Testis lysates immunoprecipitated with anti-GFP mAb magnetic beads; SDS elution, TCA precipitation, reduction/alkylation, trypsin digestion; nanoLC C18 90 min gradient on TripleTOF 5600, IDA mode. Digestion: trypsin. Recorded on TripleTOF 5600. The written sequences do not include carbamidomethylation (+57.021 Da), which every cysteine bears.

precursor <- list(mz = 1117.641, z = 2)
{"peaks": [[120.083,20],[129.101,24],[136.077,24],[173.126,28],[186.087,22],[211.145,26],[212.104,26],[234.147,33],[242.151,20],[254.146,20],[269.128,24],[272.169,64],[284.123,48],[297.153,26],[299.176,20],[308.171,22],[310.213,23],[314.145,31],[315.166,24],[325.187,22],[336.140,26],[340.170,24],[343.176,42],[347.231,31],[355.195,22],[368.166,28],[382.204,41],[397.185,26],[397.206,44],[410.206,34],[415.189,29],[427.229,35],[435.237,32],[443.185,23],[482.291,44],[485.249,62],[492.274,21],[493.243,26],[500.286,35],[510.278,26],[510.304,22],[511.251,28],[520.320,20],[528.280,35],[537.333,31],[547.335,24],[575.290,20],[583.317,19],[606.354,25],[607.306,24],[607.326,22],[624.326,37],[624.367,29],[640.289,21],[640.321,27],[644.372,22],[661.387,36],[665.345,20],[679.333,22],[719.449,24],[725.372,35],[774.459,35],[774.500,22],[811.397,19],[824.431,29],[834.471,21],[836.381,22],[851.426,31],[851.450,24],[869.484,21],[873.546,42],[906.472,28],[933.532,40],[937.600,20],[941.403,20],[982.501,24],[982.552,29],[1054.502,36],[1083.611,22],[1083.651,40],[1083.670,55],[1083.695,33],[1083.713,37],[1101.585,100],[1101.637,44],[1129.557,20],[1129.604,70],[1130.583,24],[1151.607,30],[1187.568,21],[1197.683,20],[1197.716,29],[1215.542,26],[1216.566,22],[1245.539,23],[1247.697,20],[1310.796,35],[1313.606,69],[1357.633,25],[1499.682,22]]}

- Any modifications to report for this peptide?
  No, there is none to report.

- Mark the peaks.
  234.147 y2 +SK
347.231 y3 +L
547.335 y5 +SI
661.387 y6 +N
774.459 y7 +L
873.546 y8 +V
1083.670 y10 +PL
1197.716 y11 +N
1310.796 y12 +L
242.151 b3 +LGA
299.176 b4 +G
427.229 b5 +Q
528.280 b6 +T
811.397 b9 +PGE
1151.607 b12 +LLN
129.101 y1-H2O
644.372 y6-NH3
410.206 b5-NH3
511.251 b6-NH3
607.326 b7-H2O
906.472 b10-H2O
500.286 a6
186.087 int GAG
284.123 int PGE
310.213 int PLV
314.145 int GAGQ
315.166 int LNS
325.187 int LNP
397.206 int PGEL

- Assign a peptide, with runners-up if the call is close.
  LGAGQTPGELLNPLVLNSILSK
Chance of being right: 99%
Close rivals: none close